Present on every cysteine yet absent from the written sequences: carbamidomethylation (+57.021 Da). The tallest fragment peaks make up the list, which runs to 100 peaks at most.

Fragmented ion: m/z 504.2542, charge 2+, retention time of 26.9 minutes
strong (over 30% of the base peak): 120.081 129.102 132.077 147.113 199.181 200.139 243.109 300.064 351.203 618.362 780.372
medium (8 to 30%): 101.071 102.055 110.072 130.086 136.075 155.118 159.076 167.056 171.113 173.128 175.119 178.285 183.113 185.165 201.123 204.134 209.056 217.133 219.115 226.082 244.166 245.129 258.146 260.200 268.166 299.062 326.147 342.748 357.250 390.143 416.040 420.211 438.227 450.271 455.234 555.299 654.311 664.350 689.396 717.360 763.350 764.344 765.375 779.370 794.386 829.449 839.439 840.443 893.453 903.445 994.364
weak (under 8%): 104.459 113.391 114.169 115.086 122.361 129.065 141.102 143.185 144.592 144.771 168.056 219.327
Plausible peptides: {"NQM(ox)PAVFGK": 0.99}
Modifications: oxidation on M3; Elemental formula: C44H70N12O13S; Calculated monoisotopic mass: 1006.4906 Da; Share of listed intensity explained: 36%; Neutral mass: 1006.494 Da; Stretches of unproven order: P4-A5
Peak annotations:
mz,ion
101.071,imm. Q
120.081,imm. F
129.102,y1-H2O
130.086,y1-NH3
147.113,y1
204.134,y2
226.082,b2-NH3
243.109,b2
268.166,int PAV
326.147,b3-CH4SO
351.203,y3
390.143,b3
450.271,y4
618.362,y6
893.453,y8

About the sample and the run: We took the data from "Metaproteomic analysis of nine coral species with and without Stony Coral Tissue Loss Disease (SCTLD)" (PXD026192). Sample details: organism: Colpophyllia natans; material: coral nubbin (tissue with skeleton). The protease here was trypsin. Data acquired on Orbitrap Fusion Lumos.